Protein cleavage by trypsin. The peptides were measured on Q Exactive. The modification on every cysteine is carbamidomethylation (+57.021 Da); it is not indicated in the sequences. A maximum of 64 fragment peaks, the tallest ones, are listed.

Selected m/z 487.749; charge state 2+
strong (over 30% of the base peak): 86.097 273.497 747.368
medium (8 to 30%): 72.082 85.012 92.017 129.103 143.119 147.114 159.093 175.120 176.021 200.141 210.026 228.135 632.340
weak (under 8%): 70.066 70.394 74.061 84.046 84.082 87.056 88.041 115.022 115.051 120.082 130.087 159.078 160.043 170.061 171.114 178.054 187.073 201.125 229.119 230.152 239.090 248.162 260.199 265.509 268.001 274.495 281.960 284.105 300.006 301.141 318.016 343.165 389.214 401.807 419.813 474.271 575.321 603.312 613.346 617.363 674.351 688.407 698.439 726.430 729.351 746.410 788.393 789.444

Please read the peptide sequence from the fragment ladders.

Precursor neutral mass is 973.483 Da (m/z 487.749, charge state 2+).

y series, C-terminal residue first, counted from water plus a proton (19.018):
y1 175.120: +156.102 = R
y3 389.214: +214.094 = perhaps D + V (order unknown)
y5 575.321: +186.107 = perhaps S + V (order unknown)
y6 632.340: +57.019 = G
y7 747.368: +115.028 = D
Remaining mass between the last y ion and MH+: 227.12 = perhaps A + R, or L/I + N, or Q + V (order unknown)

b fragments, read from the N-terminus, starting with one proton (1.007):
b? 115.051: +114.044 = a mass that would fit N, or G + G
b? 228.135: +113.084 = L/I
b? 343.165: +115.030 = D

Reading, N- to C-terminus: (114.044 Da)LDG(186.107 Da)(214.094 Da)R (unresolved stretches are given as masses). Read L as L or I.

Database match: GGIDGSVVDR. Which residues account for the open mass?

GG accounts for the 114.044 gap (calc. 114.043).
SV accounts for the 186.107 gap (calc. 186.100).
VD accounts for the 214.094 gap (calc. 214.095).
Total: 973.483 Da calculated, 973.483 Da from the precursor.

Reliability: secure
Annotation:
175.120,y1 +R
389.214,y3 +VD
575.321,y5 +SV
632.340,y6 +G
747.368,y7 +D
115.051,b2 +GG
228.135,b3 +I
343.165,b4 +D
729.351,y7-H2O
87.056,a2
200.141,a3
72.082,immonium V
86.097,immonium L/I
88.041,immonium D
Apparently also in the isolation window: WNAEAVER [z=2] - y4 474.271, y5 603.312, y6 674.351, y7 788.393